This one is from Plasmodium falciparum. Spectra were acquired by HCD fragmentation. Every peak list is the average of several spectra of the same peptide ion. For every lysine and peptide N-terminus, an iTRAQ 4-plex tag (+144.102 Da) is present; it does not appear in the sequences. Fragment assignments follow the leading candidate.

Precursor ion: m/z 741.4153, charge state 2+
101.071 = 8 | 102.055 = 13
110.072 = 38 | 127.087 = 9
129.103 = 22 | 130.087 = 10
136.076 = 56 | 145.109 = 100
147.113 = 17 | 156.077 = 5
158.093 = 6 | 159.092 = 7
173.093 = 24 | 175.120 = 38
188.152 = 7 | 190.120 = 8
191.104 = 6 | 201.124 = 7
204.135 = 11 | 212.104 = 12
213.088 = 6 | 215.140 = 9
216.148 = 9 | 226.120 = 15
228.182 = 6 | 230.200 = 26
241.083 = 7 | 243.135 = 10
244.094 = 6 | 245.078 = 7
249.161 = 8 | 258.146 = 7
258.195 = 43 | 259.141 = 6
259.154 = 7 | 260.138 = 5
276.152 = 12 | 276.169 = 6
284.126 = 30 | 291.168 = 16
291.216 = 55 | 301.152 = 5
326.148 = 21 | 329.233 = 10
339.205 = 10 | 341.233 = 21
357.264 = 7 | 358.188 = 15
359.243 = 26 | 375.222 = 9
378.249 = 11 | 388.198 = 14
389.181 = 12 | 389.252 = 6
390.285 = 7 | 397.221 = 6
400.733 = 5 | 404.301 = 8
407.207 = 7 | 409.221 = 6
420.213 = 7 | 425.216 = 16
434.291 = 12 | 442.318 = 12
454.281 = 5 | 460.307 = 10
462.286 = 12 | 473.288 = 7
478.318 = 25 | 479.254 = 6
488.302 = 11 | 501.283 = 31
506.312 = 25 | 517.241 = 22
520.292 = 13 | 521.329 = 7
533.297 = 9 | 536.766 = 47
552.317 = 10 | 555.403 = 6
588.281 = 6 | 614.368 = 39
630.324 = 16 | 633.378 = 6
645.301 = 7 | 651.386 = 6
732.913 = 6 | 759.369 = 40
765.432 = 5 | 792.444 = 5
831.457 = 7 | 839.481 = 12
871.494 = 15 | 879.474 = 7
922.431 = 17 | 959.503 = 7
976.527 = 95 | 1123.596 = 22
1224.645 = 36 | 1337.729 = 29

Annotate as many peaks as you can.
y1 +R 175.120
y2 +T 276.169
y3 +L 389.252
y4 +Y 552.317
y5 +V 651.386
y6 +N 765.432
y7 +N 879.474
y8 +P 976.527
y9 +F 1123.596
y10 +T 1224.645
b1 +L 258.195
b2 +T 359.243
b3 +F 506.312
b6 +PNN 831.457
y1-NH3 158.093
y2-NH3 259.141
y5-H2O 633.378
y8-NH3 959.503
b2-H2O 341.233
b3-H2O 488.302
a1 230.200
a3 478.318
prec-NH3^2 732.913
internal PNN 326.148
internal PNNV 425.216
internal PNNVY 588.281
immonium Y 136.076
intact tag 145.109

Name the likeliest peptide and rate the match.
LTFPNNVYLTR
Match probability: 99%

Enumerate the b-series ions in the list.
b1, b2, b3 and b6.

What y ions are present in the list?
y1, y2, y3, y4, y5, y6, y7, y8, y9 and y10.